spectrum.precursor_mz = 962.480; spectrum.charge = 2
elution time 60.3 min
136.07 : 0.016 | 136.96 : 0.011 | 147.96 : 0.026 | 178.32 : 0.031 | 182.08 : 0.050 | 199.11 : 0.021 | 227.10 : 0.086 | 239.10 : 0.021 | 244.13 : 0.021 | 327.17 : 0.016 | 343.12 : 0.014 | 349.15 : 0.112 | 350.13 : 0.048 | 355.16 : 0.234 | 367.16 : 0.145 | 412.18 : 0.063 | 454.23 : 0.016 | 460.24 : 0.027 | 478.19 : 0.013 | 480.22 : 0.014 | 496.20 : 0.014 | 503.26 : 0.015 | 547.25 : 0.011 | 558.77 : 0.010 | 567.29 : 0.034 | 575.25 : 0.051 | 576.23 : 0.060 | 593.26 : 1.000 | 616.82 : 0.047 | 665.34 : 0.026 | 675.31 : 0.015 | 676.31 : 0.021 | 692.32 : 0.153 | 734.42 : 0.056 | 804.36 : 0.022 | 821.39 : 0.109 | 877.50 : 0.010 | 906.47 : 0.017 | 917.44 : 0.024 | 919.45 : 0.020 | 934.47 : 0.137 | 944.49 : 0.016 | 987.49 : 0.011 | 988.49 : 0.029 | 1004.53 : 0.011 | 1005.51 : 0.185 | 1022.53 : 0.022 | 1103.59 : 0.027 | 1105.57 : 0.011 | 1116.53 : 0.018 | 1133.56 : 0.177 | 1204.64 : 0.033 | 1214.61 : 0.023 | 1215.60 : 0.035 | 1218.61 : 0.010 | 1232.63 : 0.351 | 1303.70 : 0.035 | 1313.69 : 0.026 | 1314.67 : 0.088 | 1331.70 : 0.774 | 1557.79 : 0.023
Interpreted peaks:
182.08 → y1
239.10 → y2
367.16 → y3
496.20 → y4
593.26 → y5
692.32 → y6
919.45 → y8
480.22 → b4
821.39 → b7
934.47 → b8
1005.51 → b9
503.26 → b9++
1133.56 → b10
567.29 → b10++
1232.63 → b11
616.82 → b11++
1331.70 → b12
1557.79 → b14
349.15 → y3-H2O
350.13 → y3-NH3
478.19 → y4-H2O
575.25 → y5-H2O
576.23 → y5-NH3
676.31 → b6-NH3
804.36 → b7-NH3
917.44 → b8-NH3
987.49 → b9-H2O
988.49 → b9-NH3
1116.53 → b10-NH3
558.77 → b10-NH3++
1215.60 → b11-NH3
1313.69 → b12-H2O
1314.67 → b12-NH3
906.47 → a8
1105.57 → a10
1204.64 → a11
1303.70 → a12
199.11 → internal PE-CO
227.10 → internal PE
355.16 → internal PEQ
412.18 → internal PEQG
454.23 → internal VPEQ
136.07 → immonium Y
Best match: LDHNNVQLAQVVPEQGY [99%]
Formula: C84H130N24O28 | Calculated monoisotopic mass: 1922.9486 Da | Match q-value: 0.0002 | Protein match: Proteasome subunit alpha type (FGENESH: predicted gene_12.150, A0A061ASZ8) | Location: 211-227 | Measured neutral mass: 1922.945 Da | Cleavage: one end was not made by the enzyme | Residues whose order the peaks leave open: L1-N4, N5-Q7

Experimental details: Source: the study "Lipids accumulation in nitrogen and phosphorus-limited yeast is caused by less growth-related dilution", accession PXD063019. The study's record names Yarrowia lipolytica and Rhodotorula toruloides. The sample: strain: IFO0880; material: cells; method: label-free data-dependent acquisition, Orbitrap Fusion Lumos. Protein digestion was performed with trypsin. Fragmentation method: HCD.